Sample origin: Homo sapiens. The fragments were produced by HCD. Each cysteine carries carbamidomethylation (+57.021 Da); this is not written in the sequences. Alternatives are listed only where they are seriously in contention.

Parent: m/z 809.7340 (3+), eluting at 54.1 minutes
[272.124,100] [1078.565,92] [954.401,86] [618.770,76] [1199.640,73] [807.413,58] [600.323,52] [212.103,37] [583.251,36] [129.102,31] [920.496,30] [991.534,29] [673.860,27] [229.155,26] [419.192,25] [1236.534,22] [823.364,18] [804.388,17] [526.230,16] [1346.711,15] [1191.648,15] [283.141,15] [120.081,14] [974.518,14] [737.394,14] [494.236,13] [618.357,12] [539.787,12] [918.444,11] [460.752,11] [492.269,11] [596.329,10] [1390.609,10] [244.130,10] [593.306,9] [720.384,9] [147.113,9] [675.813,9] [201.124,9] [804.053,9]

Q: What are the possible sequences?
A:
* N[Deamidated]AVAHVDDMPNALSALSDLHAHK | secure

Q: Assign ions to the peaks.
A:
129.102: y1-H2O
147.113: y1
201.124: int(LS)
212.103: int(PN)
283.141: int(PNA)
460.752: y8++
492.269: y4
494.236: b5
526.230: b10++
539.787: y10++
583.251: b11++
593.306: b6
596.329: y11++
618.770: b12++
720.384: y6
737.394: y14++
804.053: parent-NH3+++
804.388: parent-NH3+++ isotope
807.413: y7
823.364: b8
920.496: y8
954.401: b9
991.534: y9
1078.565: y10
1191.648: y11
1236.534: b12

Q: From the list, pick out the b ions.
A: b5, b6, b8, b9, b10, b11 and b12.

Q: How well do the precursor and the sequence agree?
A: A theoretical m/z of 809.7289 puts the error at +6.3 ppm.